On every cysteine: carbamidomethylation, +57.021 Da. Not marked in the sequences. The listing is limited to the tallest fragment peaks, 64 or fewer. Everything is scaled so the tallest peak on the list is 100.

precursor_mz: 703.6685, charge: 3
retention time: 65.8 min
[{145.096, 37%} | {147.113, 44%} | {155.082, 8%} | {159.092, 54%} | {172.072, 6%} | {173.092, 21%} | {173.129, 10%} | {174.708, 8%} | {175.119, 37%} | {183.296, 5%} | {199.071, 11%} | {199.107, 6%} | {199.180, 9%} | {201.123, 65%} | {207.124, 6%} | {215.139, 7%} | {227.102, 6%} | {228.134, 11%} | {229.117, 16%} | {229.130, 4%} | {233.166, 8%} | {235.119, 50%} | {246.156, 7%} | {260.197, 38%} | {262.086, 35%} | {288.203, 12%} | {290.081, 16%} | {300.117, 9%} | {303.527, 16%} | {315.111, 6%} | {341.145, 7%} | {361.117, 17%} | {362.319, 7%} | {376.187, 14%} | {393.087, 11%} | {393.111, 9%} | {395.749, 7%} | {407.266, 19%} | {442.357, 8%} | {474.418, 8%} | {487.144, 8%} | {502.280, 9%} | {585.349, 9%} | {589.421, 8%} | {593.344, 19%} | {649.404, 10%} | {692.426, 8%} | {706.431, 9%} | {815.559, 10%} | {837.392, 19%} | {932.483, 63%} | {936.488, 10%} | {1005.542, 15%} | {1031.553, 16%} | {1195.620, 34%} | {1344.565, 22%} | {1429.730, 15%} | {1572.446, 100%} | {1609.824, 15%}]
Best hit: ATCEAFPHCESIIWFIK 99%
Theoretical neutral mass: 2107.9860 Da; Mass error: -1.1 ppm; Matched intensity: 30%; Source protein: Titin (A0A5K4F423); Residues: 3209-3225; Organism: Schistosoma mansoni; Measured neutral mass: 2107.984 Da
Interpreted peaks: a(2) = 145.096, y(1) = 147.113, b(2)-H2O = 155.082, imm. W = 159.092, b(2) = 173.092, y(2) = 260.197, b(3)-H2O = 315.111, int. CEA = 361.117, y(3) = 407.266, y(4) = 593.344, y(5) = 706.431, y(9) = 1195.620, y(11) = 1429.730

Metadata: Sample from Schistosoma mansoni. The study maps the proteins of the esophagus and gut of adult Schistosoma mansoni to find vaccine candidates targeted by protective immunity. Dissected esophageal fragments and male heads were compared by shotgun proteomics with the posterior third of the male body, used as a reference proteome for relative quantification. Experimental condition: material: esophageal fragment; time: adult, 45 days after mouse infection. Protease for the digest: trypsin.